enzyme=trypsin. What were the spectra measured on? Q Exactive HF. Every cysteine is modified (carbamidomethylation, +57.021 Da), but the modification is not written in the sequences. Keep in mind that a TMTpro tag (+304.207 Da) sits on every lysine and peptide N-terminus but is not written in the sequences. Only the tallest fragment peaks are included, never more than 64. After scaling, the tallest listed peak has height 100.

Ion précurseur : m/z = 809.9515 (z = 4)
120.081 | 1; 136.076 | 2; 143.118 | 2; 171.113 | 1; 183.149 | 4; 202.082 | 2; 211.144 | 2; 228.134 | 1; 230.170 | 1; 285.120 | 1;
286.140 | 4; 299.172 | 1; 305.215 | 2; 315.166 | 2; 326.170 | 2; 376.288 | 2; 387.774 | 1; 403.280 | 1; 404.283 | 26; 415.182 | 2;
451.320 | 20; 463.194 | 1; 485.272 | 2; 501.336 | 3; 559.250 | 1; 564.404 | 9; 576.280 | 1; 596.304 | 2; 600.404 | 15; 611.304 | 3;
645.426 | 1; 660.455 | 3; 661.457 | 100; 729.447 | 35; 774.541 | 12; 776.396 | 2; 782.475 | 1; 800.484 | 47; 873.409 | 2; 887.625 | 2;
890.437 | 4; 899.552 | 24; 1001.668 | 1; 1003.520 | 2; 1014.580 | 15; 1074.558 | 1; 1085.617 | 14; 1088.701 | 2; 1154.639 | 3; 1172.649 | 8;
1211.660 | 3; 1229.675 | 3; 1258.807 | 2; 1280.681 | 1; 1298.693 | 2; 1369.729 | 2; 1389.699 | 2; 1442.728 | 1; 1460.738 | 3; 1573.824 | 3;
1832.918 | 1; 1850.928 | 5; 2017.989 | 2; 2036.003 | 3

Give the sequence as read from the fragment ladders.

A neutral mass of 3235.777 Da follows from the precursor at m/z 809.9515 with charge 4+.

y series (read from the C-terminus; start 19.018, water plus a proton):
y1 451.320: +432.302 = K(+304.21)
y2 564.404: +113.084 = L/I
y3 661.457: +97.053 = P
y4 774.541: +113.084 = L/I
y5 887.625: +113.084 = L/I
y6 1001.668: +114.043 = N
y7 1088.701: +87.033 = S
y9 1258.807: +170.106 = a mass that would fit A + V, or G + L/I
MH+ minus the last y ion: 1977.98 = residues not identified by this step

Beginning at a proton (1.007), read the b ions from the N-terminus:
b1 404.283: +403.276 = V with the terminal +304.21
b2 501.336: +97.053 = P
b3 600.404: +99.068 = V
b4 729.447: +129.043 = E
b5 800.484: +71.037 = A
b6 899.552: +99.068 = V
b7 1014.580: +115.028 = D
b8 1085.617: +71.037 = A
b9 1172.649: +87.032 = S
b10 1229.675: +57.026 = G
b11 1389.699: +160.024 = C(+57.02)
b12 1460.738: +71.039 = A
b13 1573.824: +113.086 = L/I
b15 1850.928: +277.104 = a mass that would fit N + Y
b17 2036.003: +185.075 = a mass that would fit A + N, or G + Q

Between the cleavages of b 1850.928 and y 1258.807, by the precursor mass: 128.06 = Q
Between the cleavages of b 2036.003 and y 1258.807, by the precursor mass: 57.02 = G
Between the cleavages of b 2036.003 and y 1088.701, by the precursor mass: 113.09 = L/I

So far the sequence reads VPVEAVDASGCAL<gap 277.104>QGLSNLLPLK, with masses in place of the unread parts. I and L are not distinguished.

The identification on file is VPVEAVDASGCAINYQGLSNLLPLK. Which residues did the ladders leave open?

277.104 Da is NY, whose residues add up to 277.106.
Peptide mass: 3235.777 Da (calculated).

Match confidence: 0.99
Assignments:
m/z 136.08: immonium Y
m/z 143.12: int(AV-CO)
m/z 171.11: int(AV)
m/z 183.15: int(LP-CO)
m/z 202.08: int(SN)
m/z 211.14: int(LP)
m/z 228.13: int(IN)
m/z 286.14: int(AVD)
m/z 299.17: int(AIN)
m/z 305.22: cleaved tag
m/z 315.17: int(LSN)
m/z 326.17: int(PVE)
m/z 376.29: a(1)
m/z 387.77: y(4)++
m/z 404.28: b(1)
m/z 415.18: int(EAVD)
m/z 451.32: y(1)
m/z 463.19: int(NYQG)
m/z 501.34: b(2)
m/z 564.40: y(2)
m/z 600.40: b(3)
m/z 611.30: int(PVEAVD)
m/z 661.46: y(3)
m/z 729.45: b(4)
m/z 774.54: y(4)
m/z 782.48: b(5)-H2O
m/z 800.48: b(5)
m/z 887.63: y(5)
m/z 899.55: b(6)
m/z 1001.67: y(6)
m/z 1014.58: b(7)
m/z 1085.62: b(8)
m/z 1088.70: y(7)
m/z 1154.64: b(9)-H2O
m/z 1172.65: b(9)
m/z 1211.66: b(10)-H2O
m/z 1229.68: b(10)
m/z 1258.81: y(9)
m/z 1389.70: b(11)
m/z 1442.73: b(12)-H2O
m/z 1460.74: b(12)
m/z 1573.82: b(13)
m/z 1832.92: b(15)-H2O
m/z 1850.93: b(15)
m/z 2017.99: b(17)-H2O
m/z 2036.00: b(17)